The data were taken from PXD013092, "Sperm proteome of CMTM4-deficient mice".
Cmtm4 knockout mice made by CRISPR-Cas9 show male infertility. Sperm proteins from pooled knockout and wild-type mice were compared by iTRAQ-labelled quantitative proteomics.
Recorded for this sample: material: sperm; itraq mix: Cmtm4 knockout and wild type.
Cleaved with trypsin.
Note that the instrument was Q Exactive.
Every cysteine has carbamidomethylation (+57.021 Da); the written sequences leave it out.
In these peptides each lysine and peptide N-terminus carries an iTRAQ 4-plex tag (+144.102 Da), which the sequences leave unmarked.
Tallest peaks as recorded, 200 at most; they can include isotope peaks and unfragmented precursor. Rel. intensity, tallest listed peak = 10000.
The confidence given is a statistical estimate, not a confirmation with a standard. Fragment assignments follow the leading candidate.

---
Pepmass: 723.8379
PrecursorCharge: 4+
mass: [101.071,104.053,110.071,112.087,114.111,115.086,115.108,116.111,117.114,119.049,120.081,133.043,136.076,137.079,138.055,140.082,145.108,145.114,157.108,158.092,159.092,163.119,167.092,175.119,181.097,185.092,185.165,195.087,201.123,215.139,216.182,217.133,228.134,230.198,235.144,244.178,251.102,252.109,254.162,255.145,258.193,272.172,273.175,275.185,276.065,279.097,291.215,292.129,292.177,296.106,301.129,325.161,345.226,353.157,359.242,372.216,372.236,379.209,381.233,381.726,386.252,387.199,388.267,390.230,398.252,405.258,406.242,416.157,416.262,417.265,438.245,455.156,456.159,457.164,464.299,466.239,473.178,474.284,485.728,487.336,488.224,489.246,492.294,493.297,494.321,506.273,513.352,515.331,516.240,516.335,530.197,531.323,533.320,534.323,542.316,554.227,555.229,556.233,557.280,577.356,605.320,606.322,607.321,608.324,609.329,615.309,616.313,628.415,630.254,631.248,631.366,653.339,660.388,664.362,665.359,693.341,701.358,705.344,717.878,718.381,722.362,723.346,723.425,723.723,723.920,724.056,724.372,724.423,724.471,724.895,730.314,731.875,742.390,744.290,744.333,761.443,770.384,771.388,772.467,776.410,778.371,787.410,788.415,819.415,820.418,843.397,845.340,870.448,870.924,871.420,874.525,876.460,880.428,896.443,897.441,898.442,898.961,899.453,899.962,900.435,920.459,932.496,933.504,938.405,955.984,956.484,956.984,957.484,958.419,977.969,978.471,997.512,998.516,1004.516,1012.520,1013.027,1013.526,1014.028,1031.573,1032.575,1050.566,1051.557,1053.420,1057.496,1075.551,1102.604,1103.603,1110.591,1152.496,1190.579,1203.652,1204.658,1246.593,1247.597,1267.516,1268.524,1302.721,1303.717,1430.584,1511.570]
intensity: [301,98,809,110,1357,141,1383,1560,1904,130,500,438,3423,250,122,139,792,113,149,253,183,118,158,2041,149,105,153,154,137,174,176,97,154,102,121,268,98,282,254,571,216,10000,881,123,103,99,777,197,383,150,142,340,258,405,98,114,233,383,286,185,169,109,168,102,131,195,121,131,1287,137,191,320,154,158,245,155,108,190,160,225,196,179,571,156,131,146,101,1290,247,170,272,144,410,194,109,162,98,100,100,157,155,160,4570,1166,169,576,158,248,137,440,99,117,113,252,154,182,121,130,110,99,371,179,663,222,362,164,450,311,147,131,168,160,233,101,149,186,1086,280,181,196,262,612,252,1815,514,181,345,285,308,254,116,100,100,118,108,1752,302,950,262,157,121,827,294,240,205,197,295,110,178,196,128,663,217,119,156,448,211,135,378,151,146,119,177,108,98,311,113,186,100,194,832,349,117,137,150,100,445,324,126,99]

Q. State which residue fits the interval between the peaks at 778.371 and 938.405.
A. Observed difference: 160.034. Matching residue: cysteine (C) with carbamidomethylation. Residue mass: 160.031.

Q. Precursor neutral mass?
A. The expression (m/z − 1.00728) × 4 evaluates to 2891.322 Da.

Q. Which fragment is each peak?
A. 272.172: y2, 607.321: b4, 136.076: imm Y, 175.119: y1, 117.114: reporter, 898.442: b6, 116.111: reporter, 115.108: reporter, 114.111: reporter, 608.324: b4 M+1, 770.384: b5, 899.453: b6 M+1, 273.175: y2 M+1, 110.071: imm H, 145.108: whole tag, 997.512: b7, 615.309: y5, 255.145: y2-NH3, 492.294: b3, 120.081: imm F, 133.043: imm C(cam), 353.157: int. TGGH, 292.177: b1, 379.209: b2, 870.924: b14²⁺, 101.071: imm Q, 870.448: a6, 252.109: int. GGH, 771.388: b5 M+1, 778.371: y6, 254.162: y2-H2O, 871.420: b14²⁺ M+1, 158.092: y1-NH3, 137.079: imm Y M+1, 516.240: y4, 464.299: a3, 938.405: y7, 742.390: a5, 998.516: b7 M+1, 292.129: int. YQ, 977.969: b16²⁺, 474.284: b3-H2O, 1110.591: b8, 1053.420: y8, 215.139: int. IT, 609.329: b4 M+2, 731.875: b12²⁺, 616.313: y5 M+1, 167.092: int. GH-CO, 493.297: b3 M+1, 195.087: int. GH, 228.134: int. QV, 1267.516: y10, 157.108: y1-H2O, 301.129: int. HY, 201.123: int. SL, 416.157: int. HYD, 978.471: b16²⁺ M+1, 1430.584: y11, 920.459: b15²⁺, 112.087: imm R-NH3, 387.199: y3, 473.178: int. GHYD, 276.065: int. DC, 880.428: b6-H2O, 1152.496: y9, 1268.524: y10 M+1, 279.097: int. DY, 251.102: int. DY-CO

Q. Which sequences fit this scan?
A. {"FSLDYQVITGGHYDVDCYVEDPR": "99%"}

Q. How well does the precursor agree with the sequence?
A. Theory gives m/z 723.8371; the error is then +1.1 ppm.

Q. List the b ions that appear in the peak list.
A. b1, b2, b3, b4, b5, b6, b7, b8, b12, b14, b15 and b16.